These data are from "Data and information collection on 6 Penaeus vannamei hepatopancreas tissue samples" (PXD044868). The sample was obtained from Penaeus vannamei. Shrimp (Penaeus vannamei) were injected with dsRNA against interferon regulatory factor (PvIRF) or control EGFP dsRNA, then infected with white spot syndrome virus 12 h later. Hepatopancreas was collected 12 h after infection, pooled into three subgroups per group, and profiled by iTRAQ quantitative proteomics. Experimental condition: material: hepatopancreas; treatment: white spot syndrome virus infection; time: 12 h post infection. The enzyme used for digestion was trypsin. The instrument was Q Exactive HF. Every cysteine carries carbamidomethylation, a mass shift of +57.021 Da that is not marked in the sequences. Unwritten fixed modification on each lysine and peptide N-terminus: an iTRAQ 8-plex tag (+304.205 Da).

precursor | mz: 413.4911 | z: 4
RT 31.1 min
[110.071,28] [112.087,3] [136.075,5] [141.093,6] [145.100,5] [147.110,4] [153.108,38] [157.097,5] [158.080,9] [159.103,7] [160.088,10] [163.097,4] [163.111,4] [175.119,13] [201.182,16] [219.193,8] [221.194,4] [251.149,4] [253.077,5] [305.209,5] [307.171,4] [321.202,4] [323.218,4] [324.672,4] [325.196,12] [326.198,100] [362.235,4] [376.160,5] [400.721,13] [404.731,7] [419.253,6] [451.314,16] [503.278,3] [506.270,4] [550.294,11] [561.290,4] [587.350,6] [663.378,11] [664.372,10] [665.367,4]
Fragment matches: y1 451.314 | b1 419.253 | b2 550.294 | b3 663.378 | b4++ 400.721 | y3-H2O++ 325.196 | Imm-H 110.071 | intact tag 305.209
Proposed peptide: NMIHIADTK (confidence 99%)
Mods: only the fixed ones
Molecular formula: C58[13C]14H123N19[15N]2O20S
Share of listed intensity explained: 25%
Bonds covered: 5 of 8
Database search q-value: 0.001
Taxon: Penaeus vannamei
Precursor neutral mass: 1649.935 Da
Residues the ladder does not order: I5-T8